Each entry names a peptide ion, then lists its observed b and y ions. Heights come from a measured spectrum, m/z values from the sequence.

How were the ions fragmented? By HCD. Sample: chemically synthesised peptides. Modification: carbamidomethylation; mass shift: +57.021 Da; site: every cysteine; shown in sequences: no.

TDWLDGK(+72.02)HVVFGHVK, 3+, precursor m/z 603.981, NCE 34
147.11	77	y1
217.08	100	b2
246.18	42	y2
383.24	17	y3
403.16	44	b3
440.26	39	y4
461.77	37	y8(2+)
561.82	6	y9(2+)
562.77	27	b9(2+)
587.33	93	y5
590.34	35	y10(2+)
647.85	49	y11(2+)
685.84	11	b11(2+)
686.40	84	y6
704.39	32	y12(2+)
785.47	62	y7
797.43	11	y13(2+)
922.53	61	y8
1179.66	6	y10
1294.69	13	y11

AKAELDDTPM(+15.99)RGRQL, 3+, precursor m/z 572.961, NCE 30
200.14	19	b2
271.18	5	b3
400.22	2	b4
437.24	3	y7(2+)
487.76	28	y8(2+)
545.28	10	y9(2+)
602.79	8	y10(2+)
628.33	2	b6
659.33	16	y11(2+)
723.85	24	y12(2+)
729.36	1	b13(2+)
743.36	6	b7
759.37	100	y13(2+)
823.42	1	y14(2+)

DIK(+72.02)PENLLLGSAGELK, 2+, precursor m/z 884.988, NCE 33
147.11	8	y1
229.12	13	b2
260.20	10	y2
429.23	28	b3
446.26	8	y4
517.30	8	y5
604.33	10	y6
661.35	46	y7
662.36	11	b12(2+)
670.87	6	y13(2+)
770.93	10	y14(2+)
774.44	34	y8
882.46	2	b7
887.52	24	y9
1000.60	7	y10
1114.65	13	y11
1165.65	1	b10
1243.69	7	y12
1323.72	6	b12
1340.74	100	y13
1540.86	3	y14

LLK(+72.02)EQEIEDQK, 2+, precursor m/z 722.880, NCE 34
147.11	27	y1
227.18	22	b2
275.17	45	y2
390.20	36	y3
427.29	54	b3
519.24	52	y4
556.33	8	b4
609.80	19	y9(2+)
632.33	42	y5
666.34	3	y10(2+)
684.39	3	b5
761.37	36	y6
813.44	8	b6
889.43	41	y7
1018.47	100	y8
1218.58	80	y9
1331.67	6	y10

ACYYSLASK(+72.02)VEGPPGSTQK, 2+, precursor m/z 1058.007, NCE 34
558.76	10	b9(2+)
617.33	27	y6
714.38	100	y7
771.40	91	y8
900.44	46	y9
999.51	40	y10
1199.63	24	y11
1286.66	34	y12
1357.70	26	y13
1557.81	13	y15

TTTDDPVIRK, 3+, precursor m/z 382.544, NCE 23
147.11	5	y1
203.10	26	b2
208.65	1	y3(2+)
303.21	5	y2
306.71	100	y5(2+)
364.23	20	y6(2+)
416.30	37	y3
419.18	2	b4
421.74	13	y7(2+)
472.26	96	y8(2+)
515.37	13	y4
522.79	41	y9(2+)
534.20	9	b5
612.42	45	y5
631.26	2	b6
727.45	14	y6
842.47	9	y7

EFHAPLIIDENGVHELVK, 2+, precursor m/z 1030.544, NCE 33
147.11	17	y1
414.18	100	b3
485.21	38	b4
625.37	19	y5
788.44	8	y14(2+)
808.44	6	b7
895.50	8	y8
1024.54	13	y9
1139.57	12	y10
1252.65	17	y11
1435.72	8	b13
1575.87	63	y14
1646.91	8	y15

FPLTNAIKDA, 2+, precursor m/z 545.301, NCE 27
205.08	13	y2
245.13	24	b2
333.18	18	y3
358.21	7	b3
446.26	5	y4
459.26	8	b4
471.77	100	y9(2+)
500.78	23	b9(2+)
517.30	11	y5
631.34	13	y6
644.34	8	b6
732.39	31	y7
757.42	17	b7
845.47	31	y8
885.52	6	b8
942.53	16	y9

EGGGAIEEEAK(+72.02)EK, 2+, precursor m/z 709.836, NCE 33
147.11	25	y1
187.07	3	b2
244.09	4	b3
276.16	13	y2
301.11	6	b4
372.15	19	b5
476.27	25	y3
485.24	4	b6
524.26	2	y8(2+)
547.31	27	y4
572.26	2	b11(2+)
676.35	20	y5
805.39	38	y6
934.44	100	y7
1047.52	51	y8
1118.56	11	y9
1175.58	14	y10
1232.60	6	y11

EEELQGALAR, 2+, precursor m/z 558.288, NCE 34
175.12	100	y1
246.16	5	y2
259.09	7	b2
359.24	3	y3
388.14	3	b3
430.28	3	y4
487.30	24	y5
615.36	17	y6
728.44	10	y7
857.48	10	y8

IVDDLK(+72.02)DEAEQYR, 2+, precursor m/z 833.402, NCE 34
175.12	30	y1
213.16	31	b2
328.19	11	b3
338.18	12	y2
443.21	28	b4
466.24	19	y3
555.76	4	y8(2+)
556.30	3	b5
595.28	17	y4
666.32	34	y5
795.36	49	y6
910.39	100	y7
1110.51	99	y8
1223.59	32	y9
1338.62	28	y10
1453.64	77	y11
1552.71	7	y12

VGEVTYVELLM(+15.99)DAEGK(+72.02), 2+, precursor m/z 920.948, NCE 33
157.10	40	b2
286.14	100	b3
385.21	20	b4
476.24	20	y4
738.30	23	y6
964.47	22	y8
1093.51	29	y9
1192.58	46	y10
1456.69	32	y12

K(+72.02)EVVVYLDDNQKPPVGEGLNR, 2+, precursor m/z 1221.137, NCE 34
175.12	6	y1
289.16	2	y2
330.17	32	b2
402.25	2	y3
429.23	49	b3
459.27	13	y4
528.30	21	b4
588.31	4	y5
627.37	9	b5
645.33	14	y6
744.40	2	y7
790.43	3	b6
826.42	2	y15(2+)
841.45	11	y8
907.96	3	y16(2+)
938.51	100	y9
1066.60	8	y10
1194.66	2	y11
1247.62	2	b10
1308.70	14	y12
1423.73	11	y13
1538.76	8	y14
1651.84	10	y15
1814.90	12	y16
1913.97	5	y17

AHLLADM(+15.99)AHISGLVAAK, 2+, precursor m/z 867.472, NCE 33
147.11	11	y1
209.10	100	b2
218.15	13	y2
289.19	23	y3
322.19	95	b3
388.26	10	y4
435.27	19	b4
488.74	7	b9(2+)
501.34	2	y5
506.31	10	b5
545.28	3	b10(2+)
558.36	6	y6
588.80	2	b11(2+)
614.82	1	y12(2+)
617.31	13	b12(2+)
621.34	10	b6
645.39	20	y7
650.34	1	y13(2+)
673.85	13	b13(2+)
706.88	4	y14(2+)
723.38	7	b14(2+)
758.48	11	y8
758.90	6	b15(2+)
763.42	7	y15(2+)
768.37	8	b7
794.42	1	b16(2+)
831.95	3	y16(2+)
839.41	5	b8
895.54	12	y9
966.57	9	y10
976.47	8	b9
1089.55	6	b10
1113.61	5	y11
1176.58	2	b11
1228.64	8	y12
1233.60	2	b12
1299.67	15	y13
1346.69	3	b13
1412.76	13	y14
1445.76	3	b14
1516.79	1	b15
1525.84	6	y15